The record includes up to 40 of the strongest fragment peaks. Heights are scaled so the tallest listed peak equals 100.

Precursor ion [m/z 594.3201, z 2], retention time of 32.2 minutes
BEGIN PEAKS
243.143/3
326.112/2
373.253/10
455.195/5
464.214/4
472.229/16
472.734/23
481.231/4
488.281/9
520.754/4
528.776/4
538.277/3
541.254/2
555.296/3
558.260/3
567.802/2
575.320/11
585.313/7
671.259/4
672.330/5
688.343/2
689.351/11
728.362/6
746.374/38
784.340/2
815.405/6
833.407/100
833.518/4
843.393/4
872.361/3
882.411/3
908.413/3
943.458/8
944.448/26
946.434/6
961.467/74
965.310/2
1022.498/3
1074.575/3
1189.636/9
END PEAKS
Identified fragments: 373.253 y3+ | 488.281 y4+ | 575.320 y5+ | 689.351 y6+ | 746.374 y7+ | 833.407 y8+ | 961.467 y9+ | 481.231 y9++ | 1074.575 y10+ | 815.405 b8+ | 672.330 y6-NH3+ | 728.362 y7-H2O+ | 943.458 y9-H2O+ | 944.448 y9-NH3+ | 472.229 y9-H2O++ | 472.734 y9-NH3++ | 528.776 y10-H2O++ | 585.313 prec-H2O++
Ranking:
1. LLQSGNSDVVR: firm, 99%
Modified residues: none
Molecular formula: C49H86N16O18
Theoretical neutral mass: 1186.6306 Da
Precursor mass error: -4.2 ppm
Intensity explained: 83%
Cleavages seen: 8 of 10
Protein: Plakophilin-1 (PKP1, Q13835)
Position in protein: 603-613
Species: Homo sapiens
Residues whose order the peaks leave open: V9-R11

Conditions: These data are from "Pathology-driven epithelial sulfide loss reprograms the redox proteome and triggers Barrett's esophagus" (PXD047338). Derived from Homo sapiens. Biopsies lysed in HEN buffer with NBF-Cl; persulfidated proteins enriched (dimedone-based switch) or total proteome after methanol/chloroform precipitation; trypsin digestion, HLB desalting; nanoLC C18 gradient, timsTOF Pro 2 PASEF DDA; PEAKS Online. Conditions of this sample: material: esophageal biopsy. Proteins were proteolysed with trypsin. Mass spectrometer: timsTOF Pro 2.